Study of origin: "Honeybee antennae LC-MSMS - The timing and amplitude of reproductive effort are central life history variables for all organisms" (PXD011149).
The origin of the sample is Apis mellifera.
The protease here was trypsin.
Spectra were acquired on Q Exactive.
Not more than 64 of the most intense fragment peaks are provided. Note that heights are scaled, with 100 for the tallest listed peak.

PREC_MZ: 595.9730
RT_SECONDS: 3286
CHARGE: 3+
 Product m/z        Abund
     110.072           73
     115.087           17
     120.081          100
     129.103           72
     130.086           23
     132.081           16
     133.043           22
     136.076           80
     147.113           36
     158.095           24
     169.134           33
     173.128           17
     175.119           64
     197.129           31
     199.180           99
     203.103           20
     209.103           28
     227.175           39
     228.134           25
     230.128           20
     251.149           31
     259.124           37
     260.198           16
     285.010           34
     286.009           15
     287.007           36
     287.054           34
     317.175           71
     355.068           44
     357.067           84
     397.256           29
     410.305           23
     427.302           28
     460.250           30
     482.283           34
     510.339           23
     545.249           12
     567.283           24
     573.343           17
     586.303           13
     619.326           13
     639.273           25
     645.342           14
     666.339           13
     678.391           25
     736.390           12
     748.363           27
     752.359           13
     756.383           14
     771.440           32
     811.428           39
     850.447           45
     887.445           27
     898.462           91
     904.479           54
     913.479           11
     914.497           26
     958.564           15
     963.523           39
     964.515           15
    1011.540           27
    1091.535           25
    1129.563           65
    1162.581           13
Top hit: LITEC[Carbamidomethyl]SAISDADIHLK
Match confidence: 99%
Share of listed intensity explained: 28%
Cleavages seen: 8 of 15
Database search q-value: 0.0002
From protein: OBP21 (551935, A0A8U0WQH9)
Organism: Apis mellifera
Residues the ladder does not order: T3-A7, D10-D12
Fragment assignments:
110.072: imm H
129.103: y1-H2O
130.086: y1-NH3
133.043: imm C(cam)
147.113: y1
199.180: a2
227.175: b2
260.198: y2
397.256: y3
510.339: y4
678.391: y6-H2O
811.428: y7
898.462: y8
1011.540: y9